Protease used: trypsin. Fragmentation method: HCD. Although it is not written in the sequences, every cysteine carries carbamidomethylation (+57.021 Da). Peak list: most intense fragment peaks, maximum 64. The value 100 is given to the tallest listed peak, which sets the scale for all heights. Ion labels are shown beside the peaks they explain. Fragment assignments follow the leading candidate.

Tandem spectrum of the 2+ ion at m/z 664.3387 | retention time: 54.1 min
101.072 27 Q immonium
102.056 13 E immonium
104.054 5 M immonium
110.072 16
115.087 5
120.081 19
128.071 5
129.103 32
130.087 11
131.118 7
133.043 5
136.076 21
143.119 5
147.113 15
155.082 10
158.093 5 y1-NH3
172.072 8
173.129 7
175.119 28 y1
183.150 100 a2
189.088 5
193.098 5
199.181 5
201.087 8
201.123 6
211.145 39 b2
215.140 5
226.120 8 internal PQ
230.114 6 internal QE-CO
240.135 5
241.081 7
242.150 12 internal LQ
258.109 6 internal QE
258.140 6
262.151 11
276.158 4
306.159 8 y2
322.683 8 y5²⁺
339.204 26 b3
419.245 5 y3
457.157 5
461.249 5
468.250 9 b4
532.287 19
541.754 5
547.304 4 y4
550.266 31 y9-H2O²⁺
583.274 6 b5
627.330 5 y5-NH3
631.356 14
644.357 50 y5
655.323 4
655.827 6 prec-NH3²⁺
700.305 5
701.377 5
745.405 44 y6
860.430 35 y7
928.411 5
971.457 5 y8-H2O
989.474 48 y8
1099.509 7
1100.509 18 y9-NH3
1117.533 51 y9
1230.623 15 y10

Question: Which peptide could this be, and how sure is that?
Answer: {"PLQEDTPQLMR": 0.99}

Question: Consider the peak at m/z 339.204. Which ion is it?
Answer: m/z 339.204 is identified as b3, representing the first 3 residues (PLQ), charge 1+.